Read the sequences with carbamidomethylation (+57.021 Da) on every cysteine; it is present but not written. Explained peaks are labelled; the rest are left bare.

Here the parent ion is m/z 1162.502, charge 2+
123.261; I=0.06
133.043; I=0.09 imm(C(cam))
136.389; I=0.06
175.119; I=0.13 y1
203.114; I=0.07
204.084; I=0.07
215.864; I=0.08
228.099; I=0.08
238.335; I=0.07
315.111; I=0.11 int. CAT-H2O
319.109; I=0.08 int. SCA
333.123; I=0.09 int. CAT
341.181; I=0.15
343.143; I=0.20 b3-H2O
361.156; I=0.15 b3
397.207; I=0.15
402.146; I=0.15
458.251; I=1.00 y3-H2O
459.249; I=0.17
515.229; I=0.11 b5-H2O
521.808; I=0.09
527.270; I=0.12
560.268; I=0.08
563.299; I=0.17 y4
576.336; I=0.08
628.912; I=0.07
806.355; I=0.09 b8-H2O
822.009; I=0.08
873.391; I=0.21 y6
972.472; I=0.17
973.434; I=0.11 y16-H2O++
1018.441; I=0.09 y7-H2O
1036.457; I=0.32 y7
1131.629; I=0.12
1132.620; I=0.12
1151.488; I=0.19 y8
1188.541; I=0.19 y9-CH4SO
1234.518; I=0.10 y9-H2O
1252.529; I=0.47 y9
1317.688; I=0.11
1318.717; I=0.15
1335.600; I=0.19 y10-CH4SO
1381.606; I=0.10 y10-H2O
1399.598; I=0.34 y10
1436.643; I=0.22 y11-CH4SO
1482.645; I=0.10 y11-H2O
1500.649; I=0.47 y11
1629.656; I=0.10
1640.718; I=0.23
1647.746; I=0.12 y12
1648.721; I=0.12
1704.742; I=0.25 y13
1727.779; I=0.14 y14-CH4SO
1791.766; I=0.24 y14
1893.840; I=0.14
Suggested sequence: LSCATSGFTFTDYYM(ox)SW(ox)VR [70%]

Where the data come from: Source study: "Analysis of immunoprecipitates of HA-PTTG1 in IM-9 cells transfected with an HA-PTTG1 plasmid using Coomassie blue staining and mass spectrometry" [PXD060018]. This sample is of Homo sapiens origin. The sample: strain: IM-9; material: cells; genotype: overexpression of HA-PTTG1; treatment: anti-HA immunoprecipitation (bait HA-PTTG1); extract: anti-HA agarose immunoprecipitate, SDS-PAGE gel bands. Digestion enzyme: trypsin. The instrument in this experiment was LTQ Orbitrap; ions were fragmented by HCD.